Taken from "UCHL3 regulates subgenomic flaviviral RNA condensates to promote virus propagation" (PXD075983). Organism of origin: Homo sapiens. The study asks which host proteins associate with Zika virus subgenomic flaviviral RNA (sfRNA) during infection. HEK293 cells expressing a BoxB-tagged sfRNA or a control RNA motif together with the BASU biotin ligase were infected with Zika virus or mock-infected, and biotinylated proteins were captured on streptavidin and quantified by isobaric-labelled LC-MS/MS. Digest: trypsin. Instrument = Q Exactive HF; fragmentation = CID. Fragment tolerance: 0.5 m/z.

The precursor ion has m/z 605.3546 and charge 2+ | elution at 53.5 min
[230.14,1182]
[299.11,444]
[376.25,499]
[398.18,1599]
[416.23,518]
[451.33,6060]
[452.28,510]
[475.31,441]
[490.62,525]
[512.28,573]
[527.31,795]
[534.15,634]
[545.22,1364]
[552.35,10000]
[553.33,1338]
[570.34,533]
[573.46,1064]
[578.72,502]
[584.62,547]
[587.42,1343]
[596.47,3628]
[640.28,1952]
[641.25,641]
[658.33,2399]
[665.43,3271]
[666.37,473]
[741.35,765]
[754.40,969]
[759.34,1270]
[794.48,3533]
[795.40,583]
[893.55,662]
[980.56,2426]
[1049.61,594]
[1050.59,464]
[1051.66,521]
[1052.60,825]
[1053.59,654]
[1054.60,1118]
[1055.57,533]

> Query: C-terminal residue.
K (lysine).

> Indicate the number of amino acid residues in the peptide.
Residue count: 8.

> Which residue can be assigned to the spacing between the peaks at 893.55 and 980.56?
Gap of 87.01 observed, consistent with residue mass 87.03 for serine (S).

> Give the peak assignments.
ion	m/z
b2+	230.14
b3-H2O+	299.11
b4-H2O+	398.18
b4+	416.23
y1+	451.33
y1+ 13C	452.28
b5-H2O+	527.31
b5+	545.22
y2+	552.35
y2+ 13C	553.33
p-H2O++	596.47
b6-H2O+	640.28
b6+	658.33
y3+	665.43
y3+ 13C	666.37
b7-H2O+	741.35
b7+	759.34
y4+	794.48
y4+ 13C	795.40
y5+	893.55
y6+	980.56

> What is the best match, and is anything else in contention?
TQSVEITK[TMTpro] (0.99)

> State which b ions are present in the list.
b2, b4, b5, b6 and b7.

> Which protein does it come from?
CD2-associated protein (CD2AP, Q9Y5K6), residues 254 to 261.